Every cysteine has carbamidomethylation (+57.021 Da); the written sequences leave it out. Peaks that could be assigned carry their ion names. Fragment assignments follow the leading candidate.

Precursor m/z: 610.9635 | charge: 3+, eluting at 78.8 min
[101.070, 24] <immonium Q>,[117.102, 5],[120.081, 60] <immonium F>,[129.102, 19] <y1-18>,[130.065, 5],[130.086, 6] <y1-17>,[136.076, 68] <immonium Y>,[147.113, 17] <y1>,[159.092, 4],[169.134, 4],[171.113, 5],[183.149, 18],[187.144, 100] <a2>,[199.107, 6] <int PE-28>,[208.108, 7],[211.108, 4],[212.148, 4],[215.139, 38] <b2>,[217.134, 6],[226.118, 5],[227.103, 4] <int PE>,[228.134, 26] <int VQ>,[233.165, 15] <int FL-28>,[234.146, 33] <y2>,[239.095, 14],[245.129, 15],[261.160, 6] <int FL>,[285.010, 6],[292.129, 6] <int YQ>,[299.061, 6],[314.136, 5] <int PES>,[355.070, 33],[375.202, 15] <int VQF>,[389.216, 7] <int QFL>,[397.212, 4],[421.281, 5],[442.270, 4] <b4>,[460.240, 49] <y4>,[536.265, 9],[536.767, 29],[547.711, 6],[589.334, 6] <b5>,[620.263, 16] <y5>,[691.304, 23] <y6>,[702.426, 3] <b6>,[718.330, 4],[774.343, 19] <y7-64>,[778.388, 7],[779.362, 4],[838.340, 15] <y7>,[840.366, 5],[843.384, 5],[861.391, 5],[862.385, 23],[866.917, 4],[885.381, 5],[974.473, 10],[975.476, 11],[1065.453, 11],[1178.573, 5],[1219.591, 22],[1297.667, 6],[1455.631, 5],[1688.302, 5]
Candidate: TIVQFLYQM(+15.99)ACPESK (confidence 99%)
Calculated monoisotopic mass: 1829.8692 Da; Precursor mass error: -0.3 ppm; Share of listed intensity explained: 64%; Bonds covered: 10 of 14; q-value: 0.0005; Order taken from the database: T1-I2, V3-Q4, Y7-Q8, P12-E13

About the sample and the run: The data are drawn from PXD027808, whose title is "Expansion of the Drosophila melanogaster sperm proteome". The origin of the sample is Drosophila melanogaster. Proteins were digested with trypsin. Acquisition was done on Q Exactive.